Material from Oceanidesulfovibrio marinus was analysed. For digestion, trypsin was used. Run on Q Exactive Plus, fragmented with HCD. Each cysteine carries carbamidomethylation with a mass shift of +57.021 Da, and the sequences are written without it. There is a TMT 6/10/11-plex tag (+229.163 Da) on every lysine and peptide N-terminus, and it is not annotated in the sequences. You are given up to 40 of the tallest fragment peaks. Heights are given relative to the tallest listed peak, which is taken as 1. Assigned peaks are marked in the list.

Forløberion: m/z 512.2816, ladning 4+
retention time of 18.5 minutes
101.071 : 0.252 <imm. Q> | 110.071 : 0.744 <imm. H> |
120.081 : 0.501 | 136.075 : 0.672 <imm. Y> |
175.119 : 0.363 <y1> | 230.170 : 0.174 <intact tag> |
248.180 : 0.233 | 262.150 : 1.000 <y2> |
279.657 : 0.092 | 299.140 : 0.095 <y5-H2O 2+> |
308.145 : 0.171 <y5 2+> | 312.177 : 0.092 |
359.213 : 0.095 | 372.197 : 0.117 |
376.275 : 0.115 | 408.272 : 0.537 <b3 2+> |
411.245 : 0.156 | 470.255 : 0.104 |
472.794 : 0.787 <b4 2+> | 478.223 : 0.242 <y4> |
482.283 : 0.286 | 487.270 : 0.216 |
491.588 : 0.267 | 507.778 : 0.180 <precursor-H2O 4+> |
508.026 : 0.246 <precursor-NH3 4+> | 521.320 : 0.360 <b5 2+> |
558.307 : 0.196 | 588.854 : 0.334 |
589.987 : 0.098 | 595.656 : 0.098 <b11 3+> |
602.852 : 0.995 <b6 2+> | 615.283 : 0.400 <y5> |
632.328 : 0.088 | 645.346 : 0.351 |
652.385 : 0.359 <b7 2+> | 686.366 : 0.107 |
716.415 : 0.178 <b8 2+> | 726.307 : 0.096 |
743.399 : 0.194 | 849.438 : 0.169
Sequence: KLDEPYVQHTDSR
Reliability: 99%
Mods: only the fixed ones
Precursor error: +1.2 ppm
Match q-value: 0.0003
Source protein: Signal peptidase I (lepB, A0A6P1ZBY3)
Residues: 118-130
Organism: Oceanidesulfovibrio marinus
Precursor neutral mass: 2045.097 Da
Stretches of unproven order: K1-D3, T10-D11